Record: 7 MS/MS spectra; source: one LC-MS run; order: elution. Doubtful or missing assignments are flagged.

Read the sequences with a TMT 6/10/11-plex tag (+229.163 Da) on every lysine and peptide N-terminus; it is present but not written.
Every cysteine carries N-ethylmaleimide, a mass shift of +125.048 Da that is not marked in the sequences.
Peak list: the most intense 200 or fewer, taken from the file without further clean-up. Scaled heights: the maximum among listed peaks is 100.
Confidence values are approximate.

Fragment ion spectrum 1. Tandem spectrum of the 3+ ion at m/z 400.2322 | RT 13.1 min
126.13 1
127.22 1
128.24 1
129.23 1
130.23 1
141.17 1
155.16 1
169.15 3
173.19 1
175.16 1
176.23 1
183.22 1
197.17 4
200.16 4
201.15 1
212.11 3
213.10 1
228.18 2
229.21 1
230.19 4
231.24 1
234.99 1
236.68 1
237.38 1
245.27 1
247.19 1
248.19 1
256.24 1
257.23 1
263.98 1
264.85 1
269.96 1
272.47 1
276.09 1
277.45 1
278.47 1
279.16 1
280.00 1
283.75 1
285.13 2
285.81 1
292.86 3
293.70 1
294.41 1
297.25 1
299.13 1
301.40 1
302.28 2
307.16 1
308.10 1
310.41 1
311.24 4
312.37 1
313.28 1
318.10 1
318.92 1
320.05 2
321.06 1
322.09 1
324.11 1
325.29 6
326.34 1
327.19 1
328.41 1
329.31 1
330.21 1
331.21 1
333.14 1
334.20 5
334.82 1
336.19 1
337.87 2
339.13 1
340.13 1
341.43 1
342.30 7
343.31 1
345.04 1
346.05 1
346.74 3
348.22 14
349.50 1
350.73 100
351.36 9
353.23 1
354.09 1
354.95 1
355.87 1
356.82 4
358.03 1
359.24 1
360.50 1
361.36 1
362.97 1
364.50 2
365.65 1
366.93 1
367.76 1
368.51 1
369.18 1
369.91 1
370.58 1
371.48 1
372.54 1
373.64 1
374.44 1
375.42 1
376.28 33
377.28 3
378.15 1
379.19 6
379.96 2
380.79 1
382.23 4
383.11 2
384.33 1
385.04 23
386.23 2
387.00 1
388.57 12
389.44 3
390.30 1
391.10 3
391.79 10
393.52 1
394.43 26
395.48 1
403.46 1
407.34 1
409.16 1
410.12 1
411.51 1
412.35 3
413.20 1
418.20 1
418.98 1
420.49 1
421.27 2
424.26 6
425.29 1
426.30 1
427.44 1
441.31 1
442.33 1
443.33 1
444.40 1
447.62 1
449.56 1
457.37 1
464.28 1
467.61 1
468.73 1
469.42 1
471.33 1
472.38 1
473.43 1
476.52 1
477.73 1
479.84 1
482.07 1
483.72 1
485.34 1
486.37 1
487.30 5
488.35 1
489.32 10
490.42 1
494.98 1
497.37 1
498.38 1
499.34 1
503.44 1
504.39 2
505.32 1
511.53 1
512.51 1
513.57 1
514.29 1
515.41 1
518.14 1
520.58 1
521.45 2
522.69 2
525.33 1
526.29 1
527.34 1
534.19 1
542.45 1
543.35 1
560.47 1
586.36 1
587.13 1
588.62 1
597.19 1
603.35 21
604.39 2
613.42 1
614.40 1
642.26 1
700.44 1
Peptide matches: not identified

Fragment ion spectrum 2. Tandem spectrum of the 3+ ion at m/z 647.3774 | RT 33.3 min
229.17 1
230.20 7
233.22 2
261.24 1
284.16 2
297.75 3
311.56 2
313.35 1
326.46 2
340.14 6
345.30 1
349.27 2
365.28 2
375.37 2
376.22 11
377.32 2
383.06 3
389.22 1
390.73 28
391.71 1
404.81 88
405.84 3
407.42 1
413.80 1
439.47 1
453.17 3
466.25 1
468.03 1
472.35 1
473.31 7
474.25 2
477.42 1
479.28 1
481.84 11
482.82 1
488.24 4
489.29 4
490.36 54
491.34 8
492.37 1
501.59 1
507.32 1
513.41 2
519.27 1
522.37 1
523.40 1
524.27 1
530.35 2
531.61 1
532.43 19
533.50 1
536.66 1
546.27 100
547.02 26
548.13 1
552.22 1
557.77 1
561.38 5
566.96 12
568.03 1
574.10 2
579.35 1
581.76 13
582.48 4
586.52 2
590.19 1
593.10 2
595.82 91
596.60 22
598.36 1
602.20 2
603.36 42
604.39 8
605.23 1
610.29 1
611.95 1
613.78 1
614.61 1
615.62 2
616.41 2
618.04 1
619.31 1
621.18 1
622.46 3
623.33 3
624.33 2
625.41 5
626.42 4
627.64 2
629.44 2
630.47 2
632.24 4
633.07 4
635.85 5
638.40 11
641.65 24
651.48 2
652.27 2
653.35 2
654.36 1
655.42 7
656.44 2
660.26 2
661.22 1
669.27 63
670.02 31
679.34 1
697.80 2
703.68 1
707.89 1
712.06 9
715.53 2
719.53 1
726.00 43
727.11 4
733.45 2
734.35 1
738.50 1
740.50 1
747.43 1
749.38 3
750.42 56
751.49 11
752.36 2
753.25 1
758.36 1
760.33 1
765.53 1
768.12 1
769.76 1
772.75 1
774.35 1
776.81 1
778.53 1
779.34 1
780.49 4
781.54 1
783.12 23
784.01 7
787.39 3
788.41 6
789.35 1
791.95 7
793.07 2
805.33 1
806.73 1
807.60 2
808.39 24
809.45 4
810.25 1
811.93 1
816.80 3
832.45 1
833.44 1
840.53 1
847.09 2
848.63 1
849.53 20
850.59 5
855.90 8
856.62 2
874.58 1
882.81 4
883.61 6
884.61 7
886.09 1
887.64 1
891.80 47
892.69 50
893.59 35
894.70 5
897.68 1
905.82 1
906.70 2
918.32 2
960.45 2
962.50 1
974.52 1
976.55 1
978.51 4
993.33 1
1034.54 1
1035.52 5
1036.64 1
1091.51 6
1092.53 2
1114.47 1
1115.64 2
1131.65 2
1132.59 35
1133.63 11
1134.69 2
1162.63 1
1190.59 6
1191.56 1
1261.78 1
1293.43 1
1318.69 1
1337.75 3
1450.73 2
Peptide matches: {"REDGRFTVFLNK": 0.90}
Fragment assignments: 376.22 -> y1 +K; 490.36 -> y2 +N; 603.36 -> y3 +L; 750.42 -> y4 +F; 849.53 -> y5 +V; 1091.51 -> b7; 546.27 -> b7 2+; 1190.59 -> b8 +V; 595.82 -> b8 2+; 1337.75 -> b9 +F; 669.27 -> b9 2+; 1450.73 -> b10 +L; 726.00 -> b10 2+; 783.12 -> b11 2+ +N; 641.65 -> prec-H2O 3+; 377.32 -> y1 isotope; 491.34 -> y2 isotope; 604.39 -> y3 isotope; 751.49 -> y4 isotope; 850.59 -> y5 isotope; 1092.53 -> b7 isotope; 1191.56 -> b8 isotope

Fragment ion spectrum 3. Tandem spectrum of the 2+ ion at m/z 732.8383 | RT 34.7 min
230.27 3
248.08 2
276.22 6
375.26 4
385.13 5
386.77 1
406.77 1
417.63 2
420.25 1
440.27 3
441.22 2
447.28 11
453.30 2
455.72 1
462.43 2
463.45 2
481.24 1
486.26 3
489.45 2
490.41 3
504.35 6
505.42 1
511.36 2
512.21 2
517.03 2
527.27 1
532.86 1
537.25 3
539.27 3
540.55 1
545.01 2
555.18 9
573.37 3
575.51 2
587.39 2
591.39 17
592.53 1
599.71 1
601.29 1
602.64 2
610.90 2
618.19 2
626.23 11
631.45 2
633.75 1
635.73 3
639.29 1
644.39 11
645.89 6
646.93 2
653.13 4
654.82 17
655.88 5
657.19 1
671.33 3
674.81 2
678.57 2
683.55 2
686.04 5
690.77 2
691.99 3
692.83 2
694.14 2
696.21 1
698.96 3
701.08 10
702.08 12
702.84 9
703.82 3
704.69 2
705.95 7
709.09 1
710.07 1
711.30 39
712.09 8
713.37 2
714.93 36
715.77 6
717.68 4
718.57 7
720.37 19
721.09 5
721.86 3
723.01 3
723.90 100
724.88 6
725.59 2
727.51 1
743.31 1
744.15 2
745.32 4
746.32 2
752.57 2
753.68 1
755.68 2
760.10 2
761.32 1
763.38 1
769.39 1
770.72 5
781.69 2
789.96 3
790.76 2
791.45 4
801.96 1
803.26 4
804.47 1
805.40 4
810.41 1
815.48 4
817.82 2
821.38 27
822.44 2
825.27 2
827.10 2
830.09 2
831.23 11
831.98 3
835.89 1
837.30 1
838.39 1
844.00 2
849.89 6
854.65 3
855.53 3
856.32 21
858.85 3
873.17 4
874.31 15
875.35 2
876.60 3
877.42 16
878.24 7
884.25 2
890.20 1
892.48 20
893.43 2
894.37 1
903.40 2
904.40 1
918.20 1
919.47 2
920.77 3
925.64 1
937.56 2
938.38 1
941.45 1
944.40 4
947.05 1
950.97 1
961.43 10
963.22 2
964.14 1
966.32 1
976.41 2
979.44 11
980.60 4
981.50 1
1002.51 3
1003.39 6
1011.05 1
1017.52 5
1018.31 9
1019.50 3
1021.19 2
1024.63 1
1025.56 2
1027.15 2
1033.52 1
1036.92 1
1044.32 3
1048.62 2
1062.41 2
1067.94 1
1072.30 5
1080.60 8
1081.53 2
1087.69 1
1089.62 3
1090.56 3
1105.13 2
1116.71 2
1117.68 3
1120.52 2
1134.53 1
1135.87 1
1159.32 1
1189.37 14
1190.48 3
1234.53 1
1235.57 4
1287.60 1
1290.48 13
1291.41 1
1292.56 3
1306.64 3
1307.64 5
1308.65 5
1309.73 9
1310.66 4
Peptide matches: {"CVSWMCTR": 0.55}
Fragment assignments: 276.22 -> y2 +TR; 821.38 -> y5 +WMC; 644.39 -> b3 +CVS; 961.43 -> b5 +WM; 1189.37 -> b6 +C; 1290.48 -> b7 +T; 618.19 -> y4-NH3; 539.27 -> b2-H2O; 626.23 -> b3-H2O; 723.90 -> prec-H2O 2+; 822.44 -> y5 isotope; 1190.48 -> b6 isotope; 1291.41 -> b7 isotope

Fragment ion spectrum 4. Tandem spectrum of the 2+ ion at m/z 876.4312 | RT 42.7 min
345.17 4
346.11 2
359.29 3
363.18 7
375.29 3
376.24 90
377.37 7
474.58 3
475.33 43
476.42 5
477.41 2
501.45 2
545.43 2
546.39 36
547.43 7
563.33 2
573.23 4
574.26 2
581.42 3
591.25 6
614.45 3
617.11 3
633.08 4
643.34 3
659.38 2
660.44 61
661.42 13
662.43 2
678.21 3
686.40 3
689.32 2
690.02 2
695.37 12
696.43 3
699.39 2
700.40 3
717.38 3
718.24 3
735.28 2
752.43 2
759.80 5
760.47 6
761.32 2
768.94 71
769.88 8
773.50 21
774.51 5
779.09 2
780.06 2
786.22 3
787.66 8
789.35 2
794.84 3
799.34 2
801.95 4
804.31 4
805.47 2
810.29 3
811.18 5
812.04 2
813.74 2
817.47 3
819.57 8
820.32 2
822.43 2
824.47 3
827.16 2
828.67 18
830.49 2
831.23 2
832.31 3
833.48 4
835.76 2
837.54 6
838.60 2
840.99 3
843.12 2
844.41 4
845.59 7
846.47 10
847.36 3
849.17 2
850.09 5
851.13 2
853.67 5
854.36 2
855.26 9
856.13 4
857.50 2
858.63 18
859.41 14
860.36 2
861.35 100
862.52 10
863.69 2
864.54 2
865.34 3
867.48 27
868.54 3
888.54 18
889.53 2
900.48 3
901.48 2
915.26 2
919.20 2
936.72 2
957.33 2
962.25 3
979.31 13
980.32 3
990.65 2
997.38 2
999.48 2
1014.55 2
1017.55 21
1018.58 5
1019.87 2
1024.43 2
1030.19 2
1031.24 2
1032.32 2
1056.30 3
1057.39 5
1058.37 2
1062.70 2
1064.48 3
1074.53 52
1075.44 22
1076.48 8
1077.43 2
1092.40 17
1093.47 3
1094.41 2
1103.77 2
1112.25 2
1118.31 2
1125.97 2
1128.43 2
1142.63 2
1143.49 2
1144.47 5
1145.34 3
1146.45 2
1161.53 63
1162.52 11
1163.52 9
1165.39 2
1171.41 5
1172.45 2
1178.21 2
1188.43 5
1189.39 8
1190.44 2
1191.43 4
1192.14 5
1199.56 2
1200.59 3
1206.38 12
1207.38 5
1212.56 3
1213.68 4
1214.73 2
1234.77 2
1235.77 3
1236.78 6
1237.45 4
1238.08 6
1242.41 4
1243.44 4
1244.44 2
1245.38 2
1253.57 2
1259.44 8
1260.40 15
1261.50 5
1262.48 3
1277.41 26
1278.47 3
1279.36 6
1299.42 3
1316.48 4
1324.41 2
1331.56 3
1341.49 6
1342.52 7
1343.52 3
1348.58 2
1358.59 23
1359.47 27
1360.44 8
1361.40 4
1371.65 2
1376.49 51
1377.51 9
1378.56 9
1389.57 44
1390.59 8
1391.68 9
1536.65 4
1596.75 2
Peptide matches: unassigned

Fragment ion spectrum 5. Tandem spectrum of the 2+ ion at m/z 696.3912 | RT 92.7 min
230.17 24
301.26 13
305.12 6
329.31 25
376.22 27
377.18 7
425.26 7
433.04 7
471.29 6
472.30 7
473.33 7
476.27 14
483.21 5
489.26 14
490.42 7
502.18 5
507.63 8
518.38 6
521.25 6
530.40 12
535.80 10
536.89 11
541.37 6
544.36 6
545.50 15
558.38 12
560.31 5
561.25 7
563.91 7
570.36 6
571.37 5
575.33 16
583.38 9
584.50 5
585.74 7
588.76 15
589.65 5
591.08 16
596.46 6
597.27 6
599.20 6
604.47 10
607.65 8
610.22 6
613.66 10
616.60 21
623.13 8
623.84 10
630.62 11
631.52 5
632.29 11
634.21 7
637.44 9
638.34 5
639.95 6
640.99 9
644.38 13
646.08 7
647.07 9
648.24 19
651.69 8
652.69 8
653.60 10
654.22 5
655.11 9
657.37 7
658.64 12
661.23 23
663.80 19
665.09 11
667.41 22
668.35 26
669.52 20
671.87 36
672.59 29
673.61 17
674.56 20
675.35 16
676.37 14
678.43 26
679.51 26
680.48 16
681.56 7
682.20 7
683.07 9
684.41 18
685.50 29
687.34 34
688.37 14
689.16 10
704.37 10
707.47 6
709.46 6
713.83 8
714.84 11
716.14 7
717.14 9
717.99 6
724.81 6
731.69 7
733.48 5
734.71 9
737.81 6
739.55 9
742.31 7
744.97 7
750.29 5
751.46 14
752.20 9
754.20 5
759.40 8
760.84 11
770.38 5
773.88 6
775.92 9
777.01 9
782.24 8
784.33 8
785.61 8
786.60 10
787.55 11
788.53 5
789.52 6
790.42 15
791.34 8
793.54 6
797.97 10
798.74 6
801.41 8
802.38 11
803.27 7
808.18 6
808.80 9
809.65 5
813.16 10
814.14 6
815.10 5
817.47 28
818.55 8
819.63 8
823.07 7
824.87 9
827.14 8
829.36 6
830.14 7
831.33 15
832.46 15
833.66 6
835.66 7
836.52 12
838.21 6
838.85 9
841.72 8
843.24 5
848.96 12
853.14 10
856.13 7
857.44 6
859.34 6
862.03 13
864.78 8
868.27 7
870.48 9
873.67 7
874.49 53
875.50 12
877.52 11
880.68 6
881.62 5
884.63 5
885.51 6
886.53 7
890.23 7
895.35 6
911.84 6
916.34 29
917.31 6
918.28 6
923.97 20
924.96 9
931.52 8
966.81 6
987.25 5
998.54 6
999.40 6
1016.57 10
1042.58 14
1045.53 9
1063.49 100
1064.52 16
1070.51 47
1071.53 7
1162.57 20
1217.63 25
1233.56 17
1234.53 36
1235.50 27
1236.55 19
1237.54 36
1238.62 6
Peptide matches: {"VFCIGPVFR": 0.95}
Fragment assignments: 518.38 -> y4; 575.33 -> y5 +G; 916.34 -> y7 +CI; 1063.49 -> y8 +F; 329.31 -> b1 +V; 476.27 -> b2 +F; 704.37 -> b3 +C; 817.47 -> b4 +I; 874.49 -> b5 +G; 1070.51 -> b7 +PV; 1217.63 -> b8 +F; 301.26 -> a1; 687.34 -> prec-H2O 2+; 818.55 -> b4 isotope; 875.50 -> b5 isotope; 917.31 -> y7 isotope; 1064.52 -> y8 isotope; 1071.53 -> b7 isotope

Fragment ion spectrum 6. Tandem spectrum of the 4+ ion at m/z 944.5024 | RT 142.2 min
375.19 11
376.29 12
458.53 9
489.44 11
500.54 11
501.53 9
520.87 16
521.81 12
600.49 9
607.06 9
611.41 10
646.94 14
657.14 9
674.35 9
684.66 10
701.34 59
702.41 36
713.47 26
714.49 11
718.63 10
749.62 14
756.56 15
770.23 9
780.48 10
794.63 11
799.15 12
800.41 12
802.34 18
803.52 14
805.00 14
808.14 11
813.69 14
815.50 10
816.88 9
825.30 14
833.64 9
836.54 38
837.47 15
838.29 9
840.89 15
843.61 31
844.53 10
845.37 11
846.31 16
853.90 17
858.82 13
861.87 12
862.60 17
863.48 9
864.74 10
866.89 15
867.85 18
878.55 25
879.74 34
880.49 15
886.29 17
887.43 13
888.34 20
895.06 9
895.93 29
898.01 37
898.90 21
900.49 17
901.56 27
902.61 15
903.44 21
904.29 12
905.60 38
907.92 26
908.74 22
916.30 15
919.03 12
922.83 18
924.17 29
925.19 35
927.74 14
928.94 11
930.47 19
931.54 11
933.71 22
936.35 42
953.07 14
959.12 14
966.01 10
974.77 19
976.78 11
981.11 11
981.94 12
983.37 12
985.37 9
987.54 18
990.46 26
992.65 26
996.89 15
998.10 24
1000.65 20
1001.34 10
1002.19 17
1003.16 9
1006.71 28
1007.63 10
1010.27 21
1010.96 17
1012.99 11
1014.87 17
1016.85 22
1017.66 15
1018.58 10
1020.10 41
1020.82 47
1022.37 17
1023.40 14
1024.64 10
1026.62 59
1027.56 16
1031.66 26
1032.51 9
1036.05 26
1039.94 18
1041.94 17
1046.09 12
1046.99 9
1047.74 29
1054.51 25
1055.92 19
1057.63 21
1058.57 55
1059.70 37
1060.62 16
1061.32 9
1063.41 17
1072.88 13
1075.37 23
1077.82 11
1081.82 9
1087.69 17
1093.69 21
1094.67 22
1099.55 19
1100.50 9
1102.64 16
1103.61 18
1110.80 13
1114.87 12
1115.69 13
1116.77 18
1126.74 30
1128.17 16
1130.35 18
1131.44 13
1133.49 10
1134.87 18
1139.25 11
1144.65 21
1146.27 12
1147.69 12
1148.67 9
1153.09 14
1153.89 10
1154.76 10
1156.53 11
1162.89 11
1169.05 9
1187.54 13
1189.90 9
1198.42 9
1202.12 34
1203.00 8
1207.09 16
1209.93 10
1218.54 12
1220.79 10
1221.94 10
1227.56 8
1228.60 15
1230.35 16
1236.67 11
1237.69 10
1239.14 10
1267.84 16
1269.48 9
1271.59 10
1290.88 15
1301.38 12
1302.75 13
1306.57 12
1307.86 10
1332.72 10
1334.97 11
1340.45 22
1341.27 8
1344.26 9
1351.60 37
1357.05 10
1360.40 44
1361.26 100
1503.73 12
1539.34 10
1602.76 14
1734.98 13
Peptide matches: unknown

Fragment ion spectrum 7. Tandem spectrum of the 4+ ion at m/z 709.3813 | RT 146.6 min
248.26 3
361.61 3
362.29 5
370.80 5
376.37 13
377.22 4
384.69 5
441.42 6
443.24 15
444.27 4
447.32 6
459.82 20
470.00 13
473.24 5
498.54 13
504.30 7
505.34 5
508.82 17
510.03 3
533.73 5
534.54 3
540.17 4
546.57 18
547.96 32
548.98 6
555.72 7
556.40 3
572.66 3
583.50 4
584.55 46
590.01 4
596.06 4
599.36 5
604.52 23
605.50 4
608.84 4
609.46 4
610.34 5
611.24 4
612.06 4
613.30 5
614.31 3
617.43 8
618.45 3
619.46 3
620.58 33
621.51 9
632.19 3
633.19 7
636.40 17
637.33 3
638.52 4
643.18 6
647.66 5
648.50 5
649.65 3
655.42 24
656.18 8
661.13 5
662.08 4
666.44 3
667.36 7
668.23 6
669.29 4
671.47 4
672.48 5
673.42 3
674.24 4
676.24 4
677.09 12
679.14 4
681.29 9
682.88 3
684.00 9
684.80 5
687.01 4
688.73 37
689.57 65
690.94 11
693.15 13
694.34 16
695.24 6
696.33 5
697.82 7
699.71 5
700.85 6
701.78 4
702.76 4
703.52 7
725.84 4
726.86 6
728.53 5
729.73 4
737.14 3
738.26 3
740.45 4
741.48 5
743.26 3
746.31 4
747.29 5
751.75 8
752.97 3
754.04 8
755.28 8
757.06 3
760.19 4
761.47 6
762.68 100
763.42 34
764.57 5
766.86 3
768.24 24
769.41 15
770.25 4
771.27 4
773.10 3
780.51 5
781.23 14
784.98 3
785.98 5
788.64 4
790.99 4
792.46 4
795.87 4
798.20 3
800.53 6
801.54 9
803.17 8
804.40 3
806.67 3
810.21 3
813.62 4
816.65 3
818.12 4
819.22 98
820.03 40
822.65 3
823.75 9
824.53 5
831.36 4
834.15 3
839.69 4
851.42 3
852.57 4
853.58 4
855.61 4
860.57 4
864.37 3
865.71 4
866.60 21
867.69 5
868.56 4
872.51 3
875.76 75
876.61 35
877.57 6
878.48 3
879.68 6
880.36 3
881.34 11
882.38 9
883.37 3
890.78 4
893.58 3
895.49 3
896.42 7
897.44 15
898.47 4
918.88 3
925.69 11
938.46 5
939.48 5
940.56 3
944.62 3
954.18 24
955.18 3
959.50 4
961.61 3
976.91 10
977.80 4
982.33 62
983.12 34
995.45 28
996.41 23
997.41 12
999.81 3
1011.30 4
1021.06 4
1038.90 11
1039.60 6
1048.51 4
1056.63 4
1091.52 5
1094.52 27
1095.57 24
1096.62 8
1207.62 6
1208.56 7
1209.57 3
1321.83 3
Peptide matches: unidentified

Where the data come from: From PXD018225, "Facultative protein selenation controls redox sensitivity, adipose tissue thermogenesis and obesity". The sample was sourced from Mus musculus. The peptides result from digestion with trypsin. Fragmentation: CID; instrument: LTQ Orbitrap Velos. Fragment tolerance: 0.5 m/z.